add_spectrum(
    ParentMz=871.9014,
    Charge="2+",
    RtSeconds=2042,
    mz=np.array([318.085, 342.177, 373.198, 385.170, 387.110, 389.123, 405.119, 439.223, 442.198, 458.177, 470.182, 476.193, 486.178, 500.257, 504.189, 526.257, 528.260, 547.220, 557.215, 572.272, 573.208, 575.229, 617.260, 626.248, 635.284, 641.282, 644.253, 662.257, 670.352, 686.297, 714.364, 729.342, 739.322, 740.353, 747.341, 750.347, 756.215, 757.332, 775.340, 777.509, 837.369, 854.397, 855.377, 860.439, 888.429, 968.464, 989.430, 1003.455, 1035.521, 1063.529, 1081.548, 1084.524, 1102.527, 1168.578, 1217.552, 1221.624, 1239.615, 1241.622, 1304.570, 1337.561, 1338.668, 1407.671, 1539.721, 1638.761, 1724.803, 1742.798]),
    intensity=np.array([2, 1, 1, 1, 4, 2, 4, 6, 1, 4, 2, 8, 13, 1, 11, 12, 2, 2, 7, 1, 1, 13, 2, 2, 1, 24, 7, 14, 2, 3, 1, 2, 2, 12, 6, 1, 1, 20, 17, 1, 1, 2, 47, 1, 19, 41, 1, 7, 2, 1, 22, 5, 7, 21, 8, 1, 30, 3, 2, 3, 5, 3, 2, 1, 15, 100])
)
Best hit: SDDSVASLIDVDSPHVS (99%)
Elemental formula: C72H115N19O31
Theoretical neutral mass: 1741.8006 Da
Precursor error: -7.1 ppm
Explained intensity: 86%
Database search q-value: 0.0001
Protein: Mitochondrial outer membrane protein OM14 C-terminal domain-containing protein (PDIGIT_LOCUS7165, A0A9W4UDC6)
Protein positions: 24-40
Measured neutral mass: 1741.788 Da
Ions assigned: 318.085 b3 | 342.177 y3 | 387.110 b4-H2O | 405.119 b4 | 439.223 y4 | 476.193 a5 | 486.178 b5-H2O | 504.189 b5 | 526.257 y5 | 557.215 b6-H2O | 575.229 b6 | 641.282 y6 | 644.253 b7-H2O | 662.257 b7 | 740.353 y7 | 757.332 b8-H2O | 775.340 b8 | 837.369 y8-H2O | 855.377 y8 | 888.429 b9 | 968.464 y9 | 1003.455 b10 | 1063.529 y10-H2O | 1081.548 y10 | 1084.524 b11-H2O | 1102.527 b11 | 1168.578 y11 | 1217.552 b12 | 1221.624 y12-H2O | 1239.615 y12 | 1304.570 b13 | 1338.668 y13 | 1742.798 p

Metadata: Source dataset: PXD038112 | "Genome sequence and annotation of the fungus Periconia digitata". Derived from Periconia digitata. The sample: strain: Y3 (CNCM I-4278); material: mycelium. Digestion: trypsin. MS used: timsTOF Pro.